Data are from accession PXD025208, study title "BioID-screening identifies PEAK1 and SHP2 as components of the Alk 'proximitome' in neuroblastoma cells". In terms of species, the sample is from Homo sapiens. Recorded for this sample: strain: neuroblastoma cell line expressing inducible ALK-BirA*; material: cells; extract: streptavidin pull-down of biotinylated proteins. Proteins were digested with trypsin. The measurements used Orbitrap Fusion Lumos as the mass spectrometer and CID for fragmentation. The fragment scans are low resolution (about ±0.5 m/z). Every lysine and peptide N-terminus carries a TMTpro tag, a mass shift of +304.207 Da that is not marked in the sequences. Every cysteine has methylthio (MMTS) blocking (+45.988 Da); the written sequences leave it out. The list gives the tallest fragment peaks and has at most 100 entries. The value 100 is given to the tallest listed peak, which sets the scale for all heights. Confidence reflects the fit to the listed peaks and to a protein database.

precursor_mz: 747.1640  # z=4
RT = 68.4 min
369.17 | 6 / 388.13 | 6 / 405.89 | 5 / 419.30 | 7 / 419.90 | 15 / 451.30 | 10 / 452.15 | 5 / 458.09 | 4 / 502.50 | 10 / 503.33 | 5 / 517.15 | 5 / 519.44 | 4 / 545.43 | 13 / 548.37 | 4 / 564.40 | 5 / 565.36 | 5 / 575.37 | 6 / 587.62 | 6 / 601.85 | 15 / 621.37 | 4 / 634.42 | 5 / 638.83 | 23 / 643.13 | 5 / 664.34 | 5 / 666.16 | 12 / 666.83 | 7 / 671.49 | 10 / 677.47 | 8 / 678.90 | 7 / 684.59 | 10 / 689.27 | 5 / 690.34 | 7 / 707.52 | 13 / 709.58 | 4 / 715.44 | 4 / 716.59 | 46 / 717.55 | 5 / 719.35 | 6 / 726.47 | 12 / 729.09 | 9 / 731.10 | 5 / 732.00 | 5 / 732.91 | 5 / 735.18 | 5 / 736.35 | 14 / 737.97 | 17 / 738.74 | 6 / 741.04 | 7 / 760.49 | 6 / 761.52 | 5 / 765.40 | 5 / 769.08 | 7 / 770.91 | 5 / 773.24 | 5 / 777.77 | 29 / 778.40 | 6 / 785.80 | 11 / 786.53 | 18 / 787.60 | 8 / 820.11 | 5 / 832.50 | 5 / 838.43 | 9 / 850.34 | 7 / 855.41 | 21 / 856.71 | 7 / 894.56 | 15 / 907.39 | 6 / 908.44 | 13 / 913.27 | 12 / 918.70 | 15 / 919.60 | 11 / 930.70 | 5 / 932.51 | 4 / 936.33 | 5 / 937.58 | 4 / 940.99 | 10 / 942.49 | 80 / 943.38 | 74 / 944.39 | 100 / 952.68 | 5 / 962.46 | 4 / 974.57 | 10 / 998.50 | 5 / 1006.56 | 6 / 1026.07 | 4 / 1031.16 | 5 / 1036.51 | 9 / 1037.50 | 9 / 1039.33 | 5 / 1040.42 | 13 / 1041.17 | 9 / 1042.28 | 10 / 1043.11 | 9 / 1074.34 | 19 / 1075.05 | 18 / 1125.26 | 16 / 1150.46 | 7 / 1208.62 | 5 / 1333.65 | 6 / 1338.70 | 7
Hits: {"KTPPEDCEGPFRPAEILK": "almost certain"}
Mods: only the fixed ones; Calculated monoisotopic mass: 2984.6285 Da; Matched intensity: 20%; Bond coverage: 10 of 17; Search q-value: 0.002; Protein: Nuclear pore complex protein Nup153 (NUP153, P49790); Order not fixed by the main ion series: P4-E5, C7-E8, G9-R12, P13-E15
Identified fragments: 451.30 y1, 564.40 y2, 677.47 y3, 974.57 y6, 716.59 y10++, 913.27 y13++, 1026.07 y15++, 684.59 y15+++, 1125.26 y17++, 838.43 b2, 419.90 b2++, 638.83 b6++, 1006.56 b12++, 671.49 b12+++, 707.52 y10-H2O++, 709.58 a1, 855.41 y12++ or b10++